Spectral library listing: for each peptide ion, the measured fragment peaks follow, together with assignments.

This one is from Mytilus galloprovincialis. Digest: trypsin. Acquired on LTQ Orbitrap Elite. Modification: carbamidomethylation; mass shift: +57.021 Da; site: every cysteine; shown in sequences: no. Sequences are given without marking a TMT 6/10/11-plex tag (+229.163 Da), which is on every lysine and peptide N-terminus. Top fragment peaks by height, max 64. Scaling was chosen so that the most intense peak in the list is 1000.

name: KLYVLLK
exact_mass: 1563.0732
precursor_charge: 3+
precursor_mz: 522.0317
peakList:
- [110.071, 242]
- [120.080, 179]
- [122.992, 31]
- [136.075, 220, "Y immonium"]
- [159.091, 50]
- [175.119, 88]
- [176.160, 59]
- [185.129, 33]
- [209.509, 37]
- [230.170, 477, "tag ion"]
- [248.180, 66]
- [249.159, 151]
- [251.247, 839]
- [257.255, 857]
- [261.268, 1000]
- [277.155, 54]
- [298.083, 31]
- [308.020, 31]
- [321.781, 31]
- [357.583, 34]
- [358.969, 33]
- [362.863, 32]
- [376.276, 252, "y(1)"]
- [429.298, 36]
- [432.301, 35]
- [433.296, 155]
- [458.280, 37]
- [466.713, 37]
- [484.350, 35]
- [489.359, 256, "y(2)"]
- [498.094, 36]
- [505.254, 49]
- [512.182, 51]
- [513.290, 56]
- [518.529, 45]
- [536.555, 40]
- [545.290, 46]
- [573.317, 34]
- [573.600, 39]
- [591.594, 52]
- [602.443, 246, "y(3)"]
- [619.375, 215]
- [653.381, 49]
- [701.511, 106, "y(4)"]
- [703.481, 42]
- [706.179, 43]
- [706.449, 76]
- [766.440, 74]
- [805.519, 48]
- [863.571, 188, "b(3)"]
- [865.573, 61]
- [880.906, 42]
- [946.808, 51]
- [977.655, 109, "y(6)"]
- [993.139, 68]
- [1011.759, 50]
- [1019.851, 55]
- [1075.723, 146, "b(5)"]
- [1242.937, 54]
- [1247.823, 69]
- [1249.824, 92]
- [1250.812, 87]
- [1284.328, 53]
- [1557.860, 58]
Certainty: 0.95

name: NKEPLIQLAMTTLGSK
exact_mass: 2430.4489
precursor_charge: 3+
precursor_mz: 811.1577
peakList:
- [120.081, 184]
- [120.772, 87]
- [136.075, 93]
- [164.810, 83]
- [176.290, 82]
- [206.142, 89]
- [224.754, 84]
- [230.170, 573, "tag ion"]
- [237.531, 94]
- [248.180, 166]
- [253.241, 645]
- [255.261, 778]
- [257.255, 933]
- [259.274, 1000]
- [268.797, 109]
- [280.047, 86]
- [288.620, 83]
- [304.837, 98]
- [311.052, 85]
- [345.197, 168]
- [350.714, 82]
- [365.169, 89]
- [376.276, 220, "y(1)"]
- [428.659, 88]
- [463.307, 188, "y(2)"]
- [473.327, 258]
- [499.803, 93]
- [513.482, 91]
- [520.328, 440, "y(3)"]
- [521.662, 114]
- [590.720, 108]
- [593.690, 93]
- [608.065, 91]
- [618.703, 93]
- [633.413, 280, "y(4)"]
- [642.863, 118]
- [673.836, 102]
- [720.244, 111]
- [731.219, 164]
- [734.459, 154, "y(5)"]
- [764.281, 101]
- [792.876, 112]
- [802.351, 107]
- [802.426, 167]
- [835.507, 275, "y(6)"]
- [840.866, 105]
- [889.462, 204]
- [916.851, 114]
- [923.634, 134]
- [946.896, 149]
- [966.549, 239, "y(7)"]
- [1006.290, 123]
- [1012.656, 120]
- [1037.584, 272, "y(8)"]
- [1123.751, 120]
- [1135.549, 135]
- [1177.556, 119]
- [1181.964, 130]
- [1281.797, 142, "b(7)"]
- [1421.193, 221]
- [1430.433, 122]
- [1464.789, 275]
- [1622.574, 155]
- [1878.817, 176]
Certainty: 0.99

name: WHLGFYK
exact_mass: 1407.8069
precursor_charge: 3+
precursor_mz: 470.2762
peakList:
- [110.071, 302, "H immonium"]
- [118.471, 65]
- [120.081, 346, "F immonium"]
- [122.564, 59]
- [134.672, 61]
- [137.071, 61]
- [143.117, 65]
- [159.091, 92, "W immonium"]
- [159.698, 67]
- [160.269, 73]
- [175.119, 79]
- [206.141, 80]
- [211.811, 63]
- [221.598, 63]
- [222.102, 126]
- [230.171, 459, "tag ion"]
- [231.633, 64]
- [237.509, 62]
- [245.185, 76]
- [253.241, 510]
- [257.255, 416]
- [257.335, 62]
- [259.274, 815]
- [267.991, 68]
- [271.143, 115]
- [283.194, 69]
- [325.299, 91]
- [325.319, 79]
- [326.031, 72]
- [347.636, 77]
- [376.275, 513, "y(1)"]
- [416.251, 301, "b(1)"]
- [428.922, 79]
- [473.148, 82]
- [499.296, 76]
- [525.311, 169, "a(2)"]
- [535.785, 82]
- [539.341, 411, "y(2)"]
- [548.488, 92]
- [553.308, 1000, "b(2)"]
- [568.803, 87]
- [569.380, 83]
- [605.952, 96]
- [666.239, 94]
- [683.375, 91]
- [686.402, 153, "y(3)"]
- [691.013, 87]
- [723.410, 127, "b(4)"]
- [743.428, 406, "y(4)"]
- [780.453, 129]
- [781.420, 183]
- [841.766, 109]
- [902.057, 108]
- [913.144, 96]
- [939.754, 108]
- [977.069, 150]
- [981.408, 110]
- [988.543, 118]
- [995.060, 104]
- [1009.013, 104]
- [1009.687, 106]
- [1062.639, 119]
- [1068.560, 106]
- [1186.008, 130]
Certainty: 0.99